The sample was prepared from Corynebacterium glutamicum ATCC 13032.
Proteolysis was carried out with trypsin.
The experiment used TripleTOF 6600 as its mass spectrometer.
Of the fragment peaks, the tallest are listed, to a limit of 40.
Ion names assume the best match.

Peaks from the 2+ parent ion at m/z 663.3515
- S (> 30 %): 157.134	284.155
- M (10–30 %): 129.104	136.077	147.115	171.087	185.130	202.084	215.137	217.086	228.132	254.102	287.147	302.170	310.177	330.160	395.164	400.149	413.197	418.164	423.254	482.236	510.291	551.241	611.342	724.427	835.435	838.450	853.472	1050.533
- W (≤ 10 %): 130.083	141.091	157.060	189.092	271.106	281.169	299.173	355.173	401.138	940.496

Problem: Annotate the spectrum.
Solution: [(129.104, "y1-H2O"), (136.077, "imm. Y"), (147.115, "y1"), (157.134, "a2"), (185.130, "b2"), (202.084, "int. NS"), (299.173, "b3"), (302.170, "int. LTS"), (310.177, "y2"), (423.254, "y3"), (510.291, "y4"), (611.342, "y5"), (724.427, "y6"), (853.472, "y7"), (940.496, "y8")]

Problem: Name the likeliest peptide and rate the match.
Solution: ALNSSELTSLYK - 99%

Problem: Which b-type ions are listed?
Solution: b2 and b3.

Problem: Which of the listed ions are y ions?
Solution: y1, y2, y3, y4, y5, y6, y7 and y8.